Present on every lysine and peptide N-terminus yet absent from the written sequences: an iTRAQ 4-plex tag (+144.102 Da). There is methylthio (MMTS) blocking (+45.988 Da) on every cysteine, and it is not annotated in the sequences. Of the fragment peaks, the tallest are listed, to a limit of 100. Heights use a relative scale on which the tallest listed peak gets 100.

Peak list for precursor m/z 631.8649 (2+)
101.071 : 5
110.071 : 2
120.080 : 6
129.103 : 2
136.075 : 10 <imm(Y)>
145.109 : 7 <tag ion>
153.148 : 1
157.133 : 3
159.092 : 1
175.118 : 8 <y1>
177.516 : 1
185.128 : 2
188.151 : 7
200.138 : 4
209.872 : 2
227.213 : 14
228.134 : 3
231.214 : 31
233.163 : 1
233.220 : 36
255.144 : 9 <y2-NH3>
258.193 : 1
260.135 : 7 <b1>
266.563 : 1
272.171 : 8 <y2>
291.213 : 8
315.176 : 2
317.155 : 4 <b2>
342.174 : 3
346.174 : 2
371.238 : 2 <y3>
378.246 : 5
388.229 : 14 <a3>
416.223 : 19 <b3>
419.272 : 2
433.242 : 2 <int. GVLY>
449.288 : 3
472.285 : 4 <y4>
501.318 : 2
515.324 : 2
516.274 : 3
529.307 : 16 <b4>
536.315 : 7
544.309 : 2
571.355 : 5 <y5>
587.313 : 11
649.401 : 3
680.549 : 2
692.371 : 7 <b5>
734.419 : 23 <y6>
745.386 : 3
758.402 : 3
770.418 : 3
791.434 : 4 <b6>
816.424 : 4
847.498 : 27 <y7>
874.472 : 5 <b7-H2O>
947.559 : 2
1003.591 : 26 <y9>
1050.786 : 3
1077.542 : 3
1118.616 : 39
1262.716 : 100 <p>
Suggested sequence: DGVLYVTVPR
Match probability: 0.99
Mods: only the fixed ones | Molecular formula: C55[13C]3H95N14[15N]O16

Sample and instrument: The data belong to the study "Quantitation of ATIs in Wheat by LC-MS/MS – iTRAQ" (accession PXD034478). Species in the dataset: Triticum aestivum and Triticum turgidum subsp. durum. Amylase/trypsin inhibitors (ATIs) were silenced in common wheat (Bobwhite, by RNAi) and durum wheat (Svevo, by CRISPR-Cas9 editing), and controls and silenced lines were compared by several LC-MS/MS quantitation approaches. In this iTRAQ dataset each durum or common wheat repetition combined the control cultivar (two channels) and one silenced line (two channels) in a 4-plex, fractionated into 12 high-pH fractions. The sample: material: wholemeal flour (grain); extract: total extractable protein (50% 1-propanol, Tris-HCl, DTT), tryptic peptides; itraq mix: control cultivar (114, 116) and ATI-silenced line (115, 117). Enzyme: trypsin. Measurements were performed with Q Exactive HF as the instrument.